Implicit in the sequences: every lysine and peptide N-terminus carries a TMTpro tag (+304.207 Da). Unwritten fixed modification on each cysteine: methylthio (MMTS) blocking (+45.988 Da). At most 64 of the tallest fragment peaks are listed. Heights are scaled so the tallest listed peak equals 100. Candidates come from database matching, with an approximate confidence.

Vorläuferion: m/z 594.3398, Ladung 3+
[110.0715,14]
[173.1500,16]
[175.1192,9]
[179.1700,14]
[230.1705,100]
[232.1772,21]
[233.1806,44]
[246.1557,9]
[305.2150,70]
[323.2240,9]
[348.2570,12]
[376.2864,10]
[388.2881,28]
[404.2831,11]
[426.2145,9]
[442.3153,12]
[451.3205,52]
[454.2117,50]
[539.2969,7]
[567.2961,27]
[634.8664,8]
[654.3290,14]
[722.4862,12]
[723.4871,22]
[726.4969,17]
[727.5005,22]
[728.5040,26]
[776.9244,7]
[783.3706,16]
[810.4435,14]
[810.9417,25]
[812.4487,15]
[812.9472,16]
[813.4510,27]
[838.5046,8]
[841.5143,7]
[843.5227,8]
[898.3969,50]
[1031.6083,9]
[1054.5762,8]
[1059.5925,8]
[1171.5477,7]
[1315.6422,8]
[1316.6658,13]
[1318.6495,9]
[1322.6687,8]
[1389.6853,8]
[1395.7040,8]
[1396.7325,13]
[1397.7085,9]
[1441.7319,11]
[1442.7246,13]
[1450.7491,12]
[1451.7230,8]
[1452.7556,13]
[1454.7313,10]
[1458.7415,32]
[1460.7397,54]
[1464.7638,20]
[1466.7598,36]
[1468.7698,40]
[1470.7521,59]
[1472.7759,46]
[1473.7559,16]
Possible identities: {"CLSEDKK": "confident"}
Modifications: only the fixed ones | Theoretical neutral mass: 1780.0045 Da | Explained intensity: 23% | Bonds covered: 6 of 6 | From protein: Cofilin-1 (CFL1, P23528) | Precursor neutral mass: 1779.998 Da | Peptide ends: one end was not made by the enzyme | Residues whose order the peaks leave open: none
What each peak is: cleaved tag at 305.2150, y1 at 451.3205, b1 at 454.2117, b5 at 898.3969, b2 at 567.2961, b4 at 783.3706, b3 at 654.3290, y2(2+) at 442.3153, a1 at 426.2145, a2 at 539.2969

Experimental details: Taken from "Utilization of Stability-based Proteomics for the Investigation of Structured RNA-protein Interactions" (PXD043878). Taxon: Homo sapiens. The sample: strain: LNCaP; material: nuclear lysate. Digestion of the proteins employed trypsin. Setup: Orbitrap Exploris 480, HCD.